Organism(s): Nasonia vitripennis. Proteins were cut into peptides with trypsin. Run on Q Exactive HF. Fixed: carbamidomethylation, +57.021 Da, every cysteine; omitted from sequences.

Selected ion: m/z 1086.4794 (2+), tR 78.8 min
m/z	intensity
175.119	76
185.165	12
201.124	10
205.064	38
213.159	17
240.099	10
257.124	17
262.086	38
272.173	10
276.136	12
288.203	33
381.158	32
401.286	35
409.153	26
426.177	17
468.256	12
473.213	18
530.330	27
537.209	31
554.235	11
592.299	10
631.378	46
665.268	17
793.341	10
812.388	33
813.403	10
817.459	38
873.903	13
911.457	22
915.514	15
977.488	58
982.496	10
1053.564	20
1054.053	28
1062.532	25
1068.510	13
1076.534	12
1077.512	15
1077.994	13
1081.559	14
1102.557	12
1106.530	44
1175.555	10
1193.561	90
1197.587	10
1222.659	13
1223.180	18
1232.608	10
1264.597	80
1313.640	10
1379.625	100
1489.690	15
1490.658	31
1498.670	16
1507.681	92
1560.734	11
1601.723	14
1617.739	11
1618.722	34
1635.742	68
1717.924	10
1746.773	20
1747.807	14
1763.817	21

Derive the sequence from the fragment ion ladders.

Neutral precursor mass: 2170.944 Da, from m/z 1086.4794 at charge 2+.

Reading the y ions from the C-terminus, with water plus a proton (19.018) as the start:
y1 175.119: +156.101 = R
y2 288.203: +113.084 = L/I
y3 401.286: +113.083 = L/I
y4 530.330: +129.044 = E
y5 631.378: +101.048 = T
y6 817.459: +186.081 = W
y7 977.488: +160.029 = C(+57.02)
y8 1106.530: +129.042 = E
y9 1193.561: +87.031 = S
y10 1264.597: +71.036 = A
y11 1379.625: +115.028 = D
y12 1507.681: +128.056 = Q
y13 1635.742: +128.061 = Q
From the final y ion to the full peptide (MH+): 536.21 = a gap, not read here

b-ion series, N-terminus onward, starting at 1.007 (a proton):
b2 205.064: +204.057 = a gap that may be G + M(+15.99) (this step gives no order)
b3 262.086: +57.022 = G
b4 409.153: +147.067 = F
b5 537.209: +128.056 = Q
b6 665.268: +128.059 = Q

The steps fix [204.057 Da]GFQQQDASECWTELLR, where a mass stands for residues that they leave open. Mass does not tell L from I, so L stands for either.

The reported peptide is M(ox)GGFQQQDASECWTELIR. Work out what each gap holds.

M(ox)G accounts for the 204.057 gap (calc. 204.057).
The whole peptide comes to 2170.941 Da, against 2170.944 measured.

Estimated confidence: 99%
What each peak is:
y1	175.12
b2	205.06
internal QQ	257.12
b3	262.09
internal FQ	276.14
y2	288.20
a4	381.16
y3	401.29
b4	409.15
b5-CH4SO	473.21
y4	530.33
b5	537.21
y5	631.38
b6	665.27
y6	817.46
y7	977.49
y8	1106.53
y9-H2O	1175.56
y9	1193.56
y10	1264.60
y11	1379.63
y12-NH3	1490.66
y12	1507.68
y13-H2O	1617.74
y13-NH3	1618.72
y13	1635.74
y14-NH3	1746.77